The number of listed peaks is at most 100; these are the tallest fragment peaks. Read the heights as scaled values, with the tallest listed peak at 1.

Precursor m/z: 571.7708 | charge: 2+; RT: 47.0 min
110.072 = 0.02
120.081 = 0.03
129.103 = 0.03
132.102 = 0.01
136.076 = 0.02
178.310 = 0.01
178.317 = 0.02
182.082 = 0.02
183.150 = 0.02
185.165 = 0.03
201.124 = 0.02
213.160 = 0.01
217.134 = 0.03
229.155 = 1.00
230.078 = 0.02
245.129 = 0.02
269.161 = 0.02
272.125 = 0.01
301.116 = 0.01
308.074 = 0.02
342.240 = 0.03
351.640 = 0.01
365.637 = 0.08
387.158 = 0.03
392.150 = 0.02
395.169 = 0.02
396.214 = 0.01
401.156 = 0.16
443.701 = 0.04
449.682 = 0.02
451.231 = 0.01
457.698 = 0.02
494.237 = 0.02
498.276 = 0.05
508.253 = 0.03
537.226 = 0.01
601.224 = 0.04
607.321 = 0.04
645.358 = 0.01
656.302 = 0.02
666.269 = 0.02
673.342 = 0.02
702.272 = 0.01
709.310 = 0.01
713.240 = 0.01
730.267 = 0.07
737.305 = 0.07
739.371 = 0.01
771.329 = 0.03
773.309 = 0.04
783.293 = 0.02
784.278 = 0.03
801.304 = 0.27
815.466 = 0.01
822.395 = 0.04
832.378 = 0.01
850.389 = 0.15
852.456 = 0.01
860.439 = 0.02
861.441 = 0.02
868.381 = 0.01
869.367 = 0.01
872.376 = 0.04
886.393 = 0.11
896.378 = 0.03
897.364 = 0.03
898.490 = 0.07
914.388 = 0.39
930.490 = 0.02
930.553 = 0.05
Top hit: C[+57.0215]M[+15.9949]VGHEALPL
Chance of being right: 99%
Precursor error: +0.9 ppm | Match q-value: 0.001 | Neutral mass: 1141.527 Da | Cleavage: one end was not made by the enzyme | Residues whose order the peaks leave open: C1-M2, V3-H5
Assigned peaks: 110.072 is imm. H; 132.102 is y1; 229.155 is y2; 301.116 is b5(2+); 308.074 is b2; 342.240 is y3; 365.637 is b6(2+); 392.150 is b7-18(2+); 395.169 is int(GHEA); 401.156 is b7(2+); 451.231 is int(HEAL); 457.698 is b8(2+); 537.226 is b5-64; 601.224 is b5; 666.269 is b6-64; 702.272 is a6; 730.267 is b6; 737.305 is b7-64; 773.309 is a7; 783.293 is b7-18; 801.304 is b7; 850.389 is b8-64; 886.393 is a8; 896.378 is b8-18; 914.388 is b8

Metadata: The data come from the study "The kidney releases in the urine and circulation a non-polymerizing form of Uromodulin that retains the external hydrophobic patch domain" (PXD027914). The sample originates from Homo sapiens. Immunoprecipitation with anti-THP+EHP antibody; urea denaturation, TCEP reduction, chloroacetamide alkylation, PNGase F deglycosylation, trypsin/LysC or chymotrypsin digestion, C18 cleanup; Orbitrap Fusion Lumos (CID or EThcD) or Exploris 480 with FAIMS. Sample details: method: Orbitrap Fusion Lumos, chymotrypsin digest, EThcD. The enzyme used for digestion was chymotrypsin. Fragmentation method: HCD.